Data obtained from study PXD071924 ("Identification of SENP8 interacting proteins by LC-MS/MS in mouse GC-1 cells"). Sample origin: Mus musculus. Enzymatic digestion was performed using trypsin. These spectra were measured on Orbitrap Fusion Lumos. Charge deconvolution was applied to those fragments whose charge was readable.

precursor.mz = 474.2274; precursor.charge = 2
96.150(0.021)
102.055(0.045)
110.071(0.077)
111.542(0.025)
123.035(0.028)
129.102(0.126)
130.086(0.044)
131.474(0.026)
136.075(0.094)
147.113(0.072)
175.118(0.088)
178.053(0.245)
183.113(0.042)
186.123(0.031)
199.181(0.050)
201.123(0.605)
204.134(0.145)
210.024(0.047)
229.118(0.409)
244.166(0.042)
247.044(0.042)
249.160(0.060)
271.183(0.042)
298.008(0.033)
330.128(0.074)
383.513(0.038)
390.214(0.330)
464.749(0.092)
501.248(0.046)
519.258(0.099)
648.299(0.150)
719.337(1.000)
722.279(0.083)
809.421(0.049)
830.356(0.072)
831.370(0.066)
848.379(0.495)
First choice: VEAEEWGK
Chance of being right: 99%
Modified residues: none | Elemental formula: C42H62N10O15 | Theoretical neutral mass: 946.4396 Da | Precursor mass error: +0.7 ppm | Explained intensity: 73% | Backbone bonds with an ion: 7 of 7 | Protein: Dynamin-1-like protein (Dnm1l, Q8K1M6) | Precursor neutral mass: 946.440 Da
Interpreted peaks: 102.06 (Imm-E), 129.10 (y1-H2O), 130.09 (y1-NH3), 147.11 (y1), 186.12 (y2-H2O), 201.12 (a2), 204.13 (y2), 229.12 (b2), 330.13 (internal EAE), 390.21 (y3), 501.25 (y4-H2O), 519.26 (y4), 648.30 (y5), 719.34 (y6), 848.38 (y7)